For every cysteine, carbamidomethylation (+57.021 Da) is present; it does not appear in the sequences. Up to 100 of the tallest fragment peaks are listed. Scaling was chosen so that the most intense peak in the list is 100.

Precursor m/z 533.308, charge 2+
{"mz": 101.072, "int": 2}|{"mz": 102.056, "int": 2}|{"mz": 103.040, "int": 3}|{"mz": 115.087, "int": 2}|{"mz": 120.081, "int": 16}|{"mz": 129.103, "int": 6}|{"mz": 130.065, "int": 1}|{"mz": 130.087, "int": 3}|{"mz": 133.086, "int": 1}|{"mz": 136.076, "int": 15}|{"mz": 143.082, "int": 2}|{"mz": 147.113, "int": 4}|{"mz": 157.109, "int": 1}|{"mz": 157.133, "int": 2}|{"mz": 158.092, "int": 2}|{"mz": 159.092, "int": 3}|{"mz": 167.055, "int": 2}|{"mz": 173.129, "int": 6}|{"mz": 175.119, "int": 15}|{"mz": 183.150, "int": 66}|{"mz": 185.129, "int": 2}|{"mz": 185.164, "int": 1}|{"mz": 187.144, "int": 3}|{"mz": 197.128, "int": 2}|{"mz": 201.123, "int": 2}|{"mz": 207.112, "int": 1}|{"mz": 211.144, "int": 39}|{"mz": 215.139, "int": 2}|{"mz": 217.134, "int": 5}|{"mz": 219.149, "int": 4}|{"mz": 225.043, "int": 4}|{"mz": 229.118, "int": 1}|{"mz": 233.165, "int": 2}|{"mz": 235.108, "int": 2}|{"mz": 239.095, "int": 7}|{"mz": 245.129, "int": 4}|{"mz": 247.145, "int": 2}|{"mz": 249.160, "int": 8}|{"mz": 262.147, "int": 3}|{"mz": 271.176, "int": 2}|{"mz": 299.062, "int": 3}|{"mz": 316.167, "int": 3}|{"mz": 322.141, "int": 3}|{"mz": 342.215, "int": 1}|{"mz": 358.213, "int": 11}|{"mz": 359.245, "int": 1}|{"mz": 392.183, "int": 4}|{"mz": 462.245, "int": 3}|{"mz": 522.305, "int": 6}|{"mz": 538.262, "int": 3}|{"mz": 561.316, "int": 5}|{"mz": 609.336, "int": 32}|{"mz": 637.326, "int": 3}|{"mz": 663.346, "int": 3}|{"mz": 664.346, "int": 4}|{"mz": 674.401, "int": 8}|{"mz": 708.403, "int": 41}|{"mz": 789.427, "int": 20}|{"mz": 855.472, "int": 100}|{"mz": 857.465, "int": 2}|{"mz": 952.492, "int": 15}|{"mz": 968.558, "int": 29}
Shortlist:
1. PLFVSYALR [very strong]
Modifications: none
Calculated monoisotopic mass: 1064.6019 Da
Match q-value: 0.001
Peaks accounted for: 855.472 -> y7, 183.150 -> a2, 708.403 -> y6, 211.144 -> b2, 609.336 -> y5, 968.558 -> y8, 120.081 -> immonium F, 175.119 -> y1, 136.076 -> immonium Y, 358.213 -> b3, 522.305 -> y4, 219.149 -> FV-CO internal, 322.141 -> SYA internal, 271.176 -> y2-NH3, 158.092 -> y1-NH3, 247.145 -> FV internal, 157.133 -> AL-CO internal, 235.108 -> YA internal, 185.129 -> AL internal, 342.215 -> y3-NH3, 207.112 -> YA-CO internal, 359.245 -> y3, 157.109 -> y1-H2O

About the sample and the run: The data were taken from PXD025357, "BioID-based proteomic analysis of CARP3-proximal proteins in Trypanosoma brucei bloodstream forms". The sample material stems from Trypanosoma brucei. Conditions of this sample: material: cells; time: bloodstream form. Protein cleavage by trypsin. Instrument | Q Exactive. Where isotope peaks gave a fragment's charge, it was converted to its singly charged m/z.